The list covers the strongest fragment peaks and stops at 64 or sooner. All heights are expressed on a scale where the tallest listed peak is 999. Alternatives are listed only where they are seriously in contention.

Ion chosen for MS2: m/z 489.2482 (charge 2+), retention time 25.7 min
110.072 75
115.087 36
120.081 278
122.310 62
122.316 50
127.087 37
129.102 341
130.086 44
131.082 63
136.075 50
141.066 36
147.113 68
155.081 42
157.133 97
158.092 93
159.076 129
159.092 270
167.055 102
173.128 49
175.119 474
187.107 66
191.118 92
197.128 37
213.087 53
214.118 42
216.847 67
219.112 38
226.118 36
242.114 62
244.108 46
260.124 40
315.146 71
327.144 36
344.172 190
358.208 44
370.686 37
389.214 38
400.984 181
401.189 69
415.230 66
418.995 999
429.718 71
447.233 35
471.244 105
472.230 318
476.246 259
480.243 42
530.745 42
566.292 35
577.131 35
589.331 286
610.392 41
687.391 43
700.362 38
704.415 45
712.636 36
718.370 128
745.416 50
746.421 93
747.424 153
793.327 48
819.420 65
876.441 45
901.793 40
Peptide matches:
* TGTELSVDR - very strong, 99%
Elemental formula: C39H68N12O17
Theoretical neutral mass: 976.4825 Da
Backbone bonds with an ion: 7 of 8
From protein: Coatomer subunit gamma (A0A0F7SHC2)
Location: 384-392
Order taken from the database: V7-D8
Identified fragments: a2 at 131.082, b2-18 at 141.066, y1-17 at 158.092, b2 at 159.076, y1 at 175.119, b3-18 at 242.114, b3 at 260.124, y3 at 389.214, y8-18^2 at 429.718, y4 at 476.246, parent-18^2 at 480.243, y5 at 589.331, y6-18 at 700.362, y6 at 718.370, y7 at 819.420, y8 at 876.441

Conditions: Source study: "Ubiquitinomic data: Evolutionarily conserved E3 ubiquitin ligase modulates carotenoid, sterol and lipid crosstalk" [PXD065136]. Sampled organism(s): Phaffia rhodozyma. Recorded for this sample: strain: CBS 6938; material: cells; time: 12 h culture; extract: K-ε-GG ubiquitin remnant peptide enrichment. Enzymatic digestion was performed using trypsin. Instrument = Q Exactive HF-X; fragmentation = HCD.